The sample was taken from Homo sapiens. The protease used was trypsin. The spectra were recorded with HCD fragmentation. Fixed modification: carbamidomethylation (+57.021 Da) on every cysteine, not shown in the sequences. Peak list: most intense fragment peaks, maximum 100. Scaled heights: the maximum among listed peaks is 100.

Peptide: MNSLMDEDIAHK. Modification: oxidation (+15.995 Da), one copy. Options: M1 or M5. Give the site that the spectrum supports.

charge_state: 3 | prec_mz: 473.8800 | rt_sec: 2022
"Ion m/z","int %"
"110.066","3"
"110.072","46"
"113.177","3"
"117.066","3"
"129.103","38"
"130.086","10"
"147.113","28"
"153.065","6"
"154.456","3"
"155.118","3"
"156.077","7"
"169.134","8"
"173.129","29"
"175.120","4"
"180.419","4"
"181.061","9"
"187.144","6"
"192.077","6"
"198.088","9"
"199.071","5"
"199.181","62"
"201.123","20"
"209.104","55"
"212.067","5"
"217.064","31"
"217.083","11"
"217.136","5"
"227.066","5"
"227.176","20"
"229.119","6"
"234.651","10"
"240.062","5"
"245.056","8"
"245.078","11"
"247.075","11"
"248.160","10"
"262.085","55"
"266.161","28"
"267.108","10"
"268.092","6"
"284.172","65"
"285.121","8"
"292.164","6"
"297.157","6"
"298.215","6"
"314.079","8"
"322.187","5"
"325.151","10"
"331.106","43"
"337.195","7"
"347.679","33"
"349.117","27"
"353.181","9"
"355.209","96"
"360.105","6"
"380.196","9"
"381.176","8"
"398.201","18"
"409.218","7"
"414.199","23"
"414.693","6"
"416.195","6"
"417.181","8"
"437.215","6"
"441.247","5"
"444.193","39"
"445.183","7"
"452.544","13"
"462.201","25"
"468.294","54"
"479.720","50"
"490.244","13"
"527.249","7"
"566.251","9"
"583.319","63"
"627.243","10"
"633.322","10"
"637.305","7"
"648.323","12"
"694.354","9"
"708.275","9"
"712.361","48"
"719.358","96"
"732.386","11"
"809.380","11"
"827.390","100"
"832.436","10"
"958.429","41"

Fits M1, not M5: b2 at 262.085, y8²⁺ at 479.720 and y8 at 958.429. The site of modification is M1; the peptide is M[Oxidation]NSLMDEDIAHK.

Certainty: confident
Ions assigned: y1 147.113 | y2 284.172 | y3 355.209 | y4 468.294 | y4²⁺ 234.651 | y5 583.319 | y5²⁺ 292.164 | y6 712.361 | y7 827.390 | y7²⁺ 414.199 | y8 958.429 | y8²⁺ 479.720 | b2 262.085 | b3 349.117 | b4 462.201 | b6 708.275 | y1-H2O 129.103 | y1-NH3 130.086 | y2-H2O 266.161 | y3-H2O 337.195 | y6-H2O 694.354 | y6-H2O²⁺ 347.679 | y7-H2O 809.380 | b2-CH4SO 198.088 | b2-NH3 245.056 | b3-CH4SO 285.121 | b3-H2O 331.106 | b4-CH4SO 398.201 | b4-H2O 444.193 | precursor-CH4SO³⁺ 452.544 | int. SL-CO 173.129 | int. SL 201.123 | int. AH 209.104 | int. DE-CO 217.083 | int. DE-H2O 227.066 | int. DI 229.119 | int. DE 245.078 | int. MD 247.075 | int. IAH 322.187 | int. DED 360.105 | int. DIAH 437.215 | imm(H) 110.072